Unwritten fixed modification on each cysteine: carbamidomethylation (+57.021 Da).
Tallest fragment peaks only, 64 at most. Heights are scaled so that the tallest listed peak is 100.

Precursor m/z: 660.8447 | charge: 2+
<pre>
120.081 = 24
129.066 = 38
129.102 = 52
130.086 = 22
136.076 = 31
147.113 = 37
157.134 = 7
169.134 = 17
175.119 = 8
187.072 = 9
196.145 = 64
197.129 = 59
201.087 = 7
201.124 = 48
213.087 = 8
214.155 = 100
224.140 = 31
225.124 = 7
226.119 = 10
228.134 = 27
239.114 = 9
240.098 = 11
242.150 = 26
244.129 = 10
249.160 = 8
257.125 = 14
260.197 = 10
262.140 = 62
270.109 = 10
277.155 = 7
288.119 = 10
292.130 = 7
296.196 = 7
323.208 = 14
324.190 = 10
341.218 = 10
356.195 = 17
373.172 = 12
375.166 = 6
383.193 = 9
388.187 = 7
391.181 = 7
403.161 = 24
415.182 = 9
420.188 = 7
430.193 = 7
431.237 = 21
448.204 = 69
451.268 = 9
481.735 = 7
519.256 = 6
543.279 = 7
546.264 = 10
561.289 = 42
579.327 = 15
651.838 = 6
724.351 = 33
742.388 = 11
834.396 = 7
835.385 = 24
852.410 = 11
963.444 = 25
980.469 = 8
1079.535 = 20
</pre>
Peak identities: y1 at 147.113 | y2 at 262.140 | y3 at 391.181 | y4 at 448.204 | y5 at 561.289 | y6 at 724.351 | y7 at 852.410 | y8 at 980.469 | y9 at 1079.535 | b2 at 242.150 | b3 at 341.218 | y1-H2O at 129.102 | y1-NH3 at 130.086 | y2-H2O at 244.129 | y3-H2O at 373.172 | y4-H2O at 430.193 | y5-H2O at 543.279 | y7-H2O at 834.396 | y7-NH3 at 835.385 | y8-NH3 at 963.444 | y8-H2O^2 at 481.735 | b2-H2O at 224.140 | b2-NH3 at 225.124 | b3-H2O at 323.208 | b3-NH3 at 324.190 | b4-H2O at 451.268 | b5-H2O at 579.327 | b6-H2O at 742.388 | a2 at 214.155 | precursor-H2O^2 at 651.838 | int. GE at 187.072 | int. VQ at 228.134 | int. YL-CO at 249.160 | int. QQ at 257.125 | int. YL at 277.155 | int. QY at 292.130 | int. VQQ at 356.195 | int. LGED at 415.182 | int. QQY at 420.188 | int. VQQY at 519.256 | imm(Y) at 136.076
Call: QIVQQYLGEDK - near certain, 99%
Mods: none
Formula: C58H93N15O20
Matched intensity: 66%
Organism: Treponema denticola
Neutral mass: 1319.675 Da
Residues the ladder does not order: Q1-I2

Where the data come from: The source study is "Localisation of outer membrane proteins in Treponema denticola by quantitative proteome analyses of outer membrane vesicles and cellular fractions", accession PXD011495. Sample origin: Treponema denticola ATCC 35405. The sample: strain: ATCC 35405. The enzyme used for digestion was trypsin. Instrument: Q Exactive (fragmentation by HCD).